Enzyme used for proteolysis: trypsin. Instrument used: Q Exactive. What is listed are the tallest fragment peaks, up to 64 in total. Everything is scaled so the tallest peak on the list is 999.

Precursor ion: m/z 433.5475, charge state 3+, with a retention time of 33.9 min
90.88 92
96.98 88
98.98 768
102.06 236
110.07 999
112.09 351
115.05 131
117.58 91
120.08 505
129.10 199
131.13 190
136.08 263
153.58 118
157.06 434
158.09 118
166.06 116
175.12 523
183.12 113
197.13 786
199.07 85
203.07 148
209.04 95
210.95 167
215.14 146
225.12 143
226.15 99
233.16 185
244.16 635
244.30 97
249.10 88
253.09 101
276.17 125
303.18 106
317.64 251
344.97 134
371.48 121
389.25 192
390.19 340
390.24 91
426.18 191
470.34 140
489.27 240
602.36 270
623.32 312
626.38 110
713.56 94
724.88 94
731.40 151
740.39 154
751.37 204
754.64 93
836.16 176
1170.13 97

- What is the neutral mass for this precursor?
  1297.621 Da = 3 × (m/z − 1.00728).

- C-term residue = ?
  Arginine [R].

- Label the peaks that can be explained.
  175.12	y1
303.18	y2
489.27	y4
602.36	y5
731.40	y6
203.07	b2
158.09	y1-17
102.06	Imm-E
110.07	Imm-H
112.09	Imm-R-17

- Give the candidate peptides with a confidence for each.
  SDLDHELSVQR
Confidence: near certain
Alternatives: none

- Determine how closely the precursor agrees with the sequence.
  Computed m/z 433.5494, giving -4.3 ppm error.

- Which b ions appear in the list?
  b2.